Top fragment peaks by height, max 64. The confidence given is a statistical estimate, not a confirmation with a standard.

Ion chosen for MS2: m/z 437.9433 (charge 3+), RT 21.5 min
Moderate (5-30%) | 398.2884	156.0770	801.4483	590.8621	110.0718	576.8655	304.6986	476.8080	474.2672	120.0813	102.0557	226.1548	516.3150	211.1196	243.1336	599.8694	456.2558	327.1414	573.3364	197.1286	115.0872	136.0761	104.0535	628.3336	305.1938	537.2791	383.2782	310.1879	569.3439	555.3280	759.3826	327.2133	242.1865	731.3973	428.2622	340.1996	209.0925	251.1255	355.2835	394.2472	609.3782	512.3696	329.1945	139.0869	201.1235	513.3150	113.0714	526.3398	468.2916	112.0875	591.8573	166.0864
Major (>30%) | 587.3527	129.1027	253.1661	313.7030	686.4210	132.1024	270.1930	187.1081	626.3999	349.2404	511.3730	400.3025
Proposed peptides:
* IRLKDVARVEL - 99%
Molecular formula: C58H106N18O16
Calculated mass: 1310.8034 Da
Error: +3.5 ppm
Intensity explained: 55%
Bonds covered: 10 of 10
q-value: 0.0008
Source protein: Multidrug efflux system protein (NITMOv2_0025, A0A0K2G6J6)
Position in protein: 262-272
Organism: Nitrospira moscoviensis
Labelled peaks: 132.1024 -> y1, 516.3150 -> y4, 587.3527 -> y5, 686.4210 -> y6, 801.4483 -> y7, 599.8694 -> y10²⁺, 270.1930 -> b2, 383.2782 -> b3, 511.3730 -> b4, 626.3999 -> b5, 313.7030 -> b5²⁺, 476.8080 -> b8²⁺, 526.3398 -> b9²⁺, 590.8621 -> b10²⁺, 243.1336 -> y2-H2O, 569.3439 -> y5-H2O, 253.1661 -> b2-NH3, 609.3782 -> b5-NH3, 304.6986 -> b5-H2O²⁺, 305.1938 -> b5-NH3²⁺, 468.2916 -> b8-NH3²⁺, 355.2835 -> a3, 242.1865 -> internal LK, 327.2133 -> internal VAR, 398.2884 -> internal RLK, 456.2558 -> internal ARVE, 513.3150 -> internal RLKD, 102.0557 -> imm. E, 112.0875 -> imm. R-NH3

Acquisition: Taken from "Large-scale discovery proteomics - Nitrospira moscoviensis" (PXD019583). Sample source (organism): Nitrospira moscoviensis. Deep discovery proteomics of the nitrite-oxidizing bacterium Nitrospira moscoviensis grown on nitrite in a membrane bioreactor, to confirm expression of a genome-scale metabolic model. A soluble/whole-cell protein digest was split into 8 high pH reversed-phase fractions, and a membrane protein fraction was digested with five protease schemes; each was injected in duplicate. Soluble proteins: bead/sonication lysis, TCA precipitation, urea, DTT/IAM, trypsin, high pH RP fractionation (8 fractions). Membranes: French press, ultracentrifugation, DDM solubilisation, LysC/trypsin/chymotrypsin digests, Oasis HLB. Nano-LC DDA on Q Exactive Plus, duplicate injections. Recorded for this sample: strain: M-1; genome: NZ_CP011801.1; material: cells; medium: NOB mineral salts medium with nitrite; setting: membrane bioreactor, steady state; extract: membrane protein fraction (DDM solubilised). Digestion: chymotrypsin.